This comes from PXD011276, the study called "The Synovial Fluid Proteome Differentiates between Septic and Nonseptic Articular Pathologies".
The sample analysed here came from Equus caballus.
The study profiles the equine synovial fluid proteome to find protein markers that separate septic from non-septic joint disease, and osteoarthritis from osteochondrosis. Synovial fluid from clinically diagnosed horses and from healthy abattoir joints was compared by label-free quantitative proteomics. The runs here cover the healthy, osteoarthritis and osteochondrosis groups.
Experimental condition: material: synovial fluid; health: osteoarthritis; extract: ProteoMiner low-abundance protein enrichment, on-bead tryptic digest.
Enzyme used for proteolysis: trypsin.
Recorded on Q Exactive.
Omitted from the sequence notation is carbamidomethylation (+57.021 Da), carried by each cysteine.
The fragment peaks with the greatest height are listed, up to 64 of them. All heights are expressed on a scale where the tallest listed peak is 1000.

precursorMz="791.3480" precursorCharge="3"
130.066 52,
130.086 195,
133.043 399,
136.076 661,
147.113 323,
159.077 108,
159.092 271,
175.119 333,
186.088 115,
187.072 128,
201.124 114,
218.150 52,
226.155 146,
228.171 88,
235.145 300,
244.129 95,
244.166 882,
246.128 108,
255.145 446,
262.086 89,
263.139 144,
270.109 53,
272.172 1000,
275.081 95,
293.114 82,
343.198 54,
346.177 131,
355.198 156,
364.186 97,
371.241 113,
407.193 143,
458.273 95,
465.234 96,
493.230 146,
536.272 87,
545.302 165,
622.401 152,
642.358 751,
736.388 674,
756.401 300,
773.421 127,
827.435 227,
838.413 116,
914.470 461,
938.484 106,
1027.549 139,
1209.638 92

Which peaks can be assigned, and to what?
175.119	y1+
272.172	y2+
371.241	y3+
458.273	y4+
545.302	y5+
642.358	y6+
756.401	y7+
827.435	y8+
914.470	y9+
1027.549	y10+
263.139	b2+
255.145	y2-NH3+
235.145	a2+
159.077	internal TG
186.088	internal AN
187.072	internal GE
201.124	internal IS
262.086	internal TC
275.081	internal CN
133.043	imm(C(cam))
136.076	imm(Y)

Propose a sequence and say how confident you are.
1. VYCNMETGETCISANPSSVPR, confident, 99%